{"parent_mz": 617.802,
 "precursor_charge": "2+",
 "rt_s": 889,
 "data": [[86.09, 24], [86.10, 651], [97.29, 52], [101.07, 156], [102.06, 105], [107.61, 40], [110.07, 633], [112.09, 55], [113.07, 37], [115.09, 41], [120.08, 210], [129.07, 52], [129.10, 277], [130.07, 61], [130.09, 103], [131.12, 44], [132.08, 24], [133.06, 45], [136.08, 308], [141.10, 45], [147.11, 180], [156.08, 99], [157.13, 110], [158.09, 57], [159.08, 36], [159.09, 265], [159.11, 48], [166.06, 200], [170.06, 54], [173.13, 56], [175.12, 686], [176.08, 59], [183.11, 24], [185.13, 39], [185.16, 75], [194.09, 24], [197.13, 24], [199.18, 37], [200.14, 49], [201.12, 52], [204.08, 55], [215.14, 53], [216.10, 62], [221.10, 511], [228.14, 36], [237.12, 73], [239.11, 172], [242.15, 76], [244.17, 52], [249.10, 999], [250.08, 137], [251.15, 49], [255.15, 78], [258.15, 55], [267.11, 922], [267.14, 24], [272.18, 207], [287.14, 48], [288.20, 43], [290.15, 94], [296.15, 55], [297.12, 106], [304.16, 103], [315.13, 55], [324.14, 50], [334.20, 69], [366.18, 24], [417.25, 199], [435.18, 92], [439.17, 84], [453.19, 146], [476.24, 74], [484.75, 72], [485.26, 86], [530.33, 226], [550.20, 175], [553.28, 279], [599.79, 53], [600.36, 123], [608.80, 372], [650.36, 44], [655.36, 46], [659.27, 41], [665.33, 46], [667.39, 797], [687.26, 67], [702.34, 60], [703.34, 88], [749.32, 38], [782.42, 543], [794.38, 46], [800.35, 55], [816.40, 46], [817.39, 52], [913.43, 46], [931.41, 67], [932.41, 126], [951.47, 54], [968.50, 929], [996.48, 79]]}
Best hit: EHWDHLLER - 0.99
Mods: none | Elemental formula: C55H79N17O16 | Monoisotopic mass: 1233.5891 Da | Matched intensity: 64% | Bond coverage: 8 of 8 | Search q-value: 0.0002 | Protein's organism: Homo sapiens | Residues the ladder does not order: none
What each peak is:
175.12  y1
304.16  y2
417.25  y3
530.33  y4
667.39  y5
334.20  y5++
782.42  y6
968.50  y7
484.75  y7++
553.28  y8++
267.11  b2
453.19  b3
158.09  y1-NH3
287.14  y2-NH3
650.36  y5-NH3
951.47  y7-NH3
476.24  y7-NH3++
249.10  b2-H2O
435.18  b3-H2O
550.20  b4-H2O
687.26  b5-H2O
800.35  b6-H2O
913.43  b7-H2O
102.06  a1
239.11  a2
608.80  precursor-H2O++
251.15  HL internal
296.15  HW-CO internal
324.14  HW internal
366.18  DHL internal
439.17  HWD internal
86.10  L/I immonium
110.07  H immonium
112.09  R-NH3 immonium
159.09  W immonium
485.26  y7++ isotope

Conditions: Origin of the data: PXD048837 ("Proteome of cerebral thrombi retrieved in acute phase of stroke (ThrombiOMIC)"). The sample comes from Homo sapiens. The sample: material: cerebral thrombus; clinical group: acute ischemic stroke with large vessel occlusion; treatment: mechanical thrombectomy; extract: gel portion 130-40 kDa, in-gel tryptic digest. Enzyme: trypsin. Spectra were acquired by HCD fragmentation; the instrument was Q Exactive.